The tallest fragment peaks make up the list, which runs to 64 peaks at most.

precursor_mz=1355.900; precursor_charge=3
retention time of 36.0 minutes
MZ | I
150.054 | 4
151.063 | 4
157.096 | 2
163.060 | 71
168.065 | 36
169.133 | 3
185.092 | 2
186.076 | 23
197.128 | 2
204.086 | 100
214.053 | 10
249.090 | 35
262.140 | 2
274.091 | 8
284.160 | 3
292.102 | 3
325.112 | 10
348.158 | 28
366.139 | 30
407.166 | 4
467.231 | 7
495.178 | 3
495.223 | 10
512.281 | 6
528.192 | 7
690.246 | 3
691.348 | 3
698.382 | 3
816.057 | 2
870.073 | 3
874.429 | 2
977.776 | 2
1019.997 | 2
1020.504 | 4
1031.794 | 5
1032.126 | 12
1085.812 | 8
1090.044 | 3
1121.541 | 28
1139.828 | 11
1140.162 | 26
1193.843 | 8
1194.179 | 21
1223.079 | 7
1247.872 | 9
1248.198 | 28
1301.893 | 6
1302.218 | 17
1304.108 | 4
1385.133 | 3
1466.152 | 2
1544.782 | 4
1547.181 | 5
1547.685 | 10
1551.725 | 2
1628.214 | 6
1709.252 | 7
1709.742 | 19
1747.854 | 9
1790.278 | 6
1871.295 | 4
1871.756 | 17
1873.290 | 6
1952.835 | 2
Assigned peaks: [(262.140, "y(2)"), (512.281, "y(4)"), (698.382, "y(6)"), (1544.782, "y(13)"), (249.090, "b(2)"), (348.158, "b(3)"), (495.223, "b(4)"), (691.348, "b(6)"), (185.092, "b(2)-CH4SO"), (284.160, "b(3)-CH4SO"), (467.231, "a(4)"), (168.065, "HexNAc-2H2O"), (186.076, "HexNAc-H2O"), (204.086, "HexNAc"), (366.139, "HexHexNAc"), (528.192, "Hex2HexNAc"), (977.776, "Y5^3"), (1019.997, "Y0^2"), (1121.541, "Y1^2"), (1223.079, "Y2^2"), (1304.108, "Y3^2"), (1385.133, "Y4^2"), (1466.152, "Y5^2"), (169.133, "PV-CO internal"), (197.128, "PV internal"), (1020.504, "Y0^2 iso1")]
Likeliest peptide: TM[Oxidation]VFPVMYLNESVHIDK carrying about 2027 Da of N-glycan of unsettled composition
Probability correct: 0.90

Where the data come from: Digestion was done with trypsin. Peptide fragmentation: HCD.